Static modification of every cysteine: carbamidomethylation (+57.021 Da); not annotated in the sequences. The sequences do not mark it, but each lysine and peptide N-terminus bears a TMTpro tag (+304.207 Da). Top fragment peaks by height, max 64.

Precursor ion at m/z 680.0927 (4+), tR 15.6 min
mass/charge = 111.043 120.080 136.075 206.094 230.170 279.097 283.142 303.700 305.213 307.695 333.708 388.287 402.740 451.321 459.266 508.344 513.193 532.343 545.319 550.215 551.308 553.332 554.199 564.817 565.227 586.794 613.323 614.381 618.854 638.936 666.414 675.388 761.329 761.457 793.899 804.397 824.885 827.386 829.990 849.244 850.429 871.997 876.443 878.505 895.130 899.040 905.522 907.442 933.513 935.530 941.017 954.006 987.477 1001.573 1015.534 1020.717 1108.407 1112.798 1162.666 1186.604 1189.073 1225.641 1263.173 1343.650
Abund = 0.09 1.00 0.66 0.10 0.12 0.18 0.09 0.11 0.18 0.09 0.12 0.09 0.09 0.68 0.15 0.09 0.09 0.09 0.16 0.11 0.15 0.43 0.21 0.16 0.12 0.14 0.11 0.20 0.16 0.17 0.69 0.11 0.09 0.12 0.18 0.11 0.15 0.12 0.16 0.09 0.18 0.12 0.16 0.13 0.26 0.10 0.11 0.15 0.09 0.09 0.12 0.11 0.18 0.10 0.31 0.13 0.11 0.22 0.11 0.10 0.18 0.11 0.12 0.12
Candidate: TFIFSDLDYMGMSSGFYK, 90%
Precursor error: +0.1 ppm
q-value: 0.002
Observed mass: 2716.342 Da
Order not fixed by the main ion series: T1-F2, F4-D6, L7-S13, S14-G15
Matched peaks:
- imm F, 120.08
- imm Y, 136.08
- cleaved tag, 305.21
- y2²⁺, 307.70
- y1, 451.32
- b2, 553.33
- y2, 614.38
- b3, 666.41
- y3, 761.46
- y5, 905.52
- b6, 1015.53
- b8-H2O, 1225.64

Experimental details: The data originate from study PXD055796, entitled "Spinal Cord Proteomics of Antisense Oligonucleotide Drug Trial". organism=Homo sapiens. The peptides result from digestion with trypsin. Mass spectrometer: Orbitrap Astral. Fragmentation method: HCD.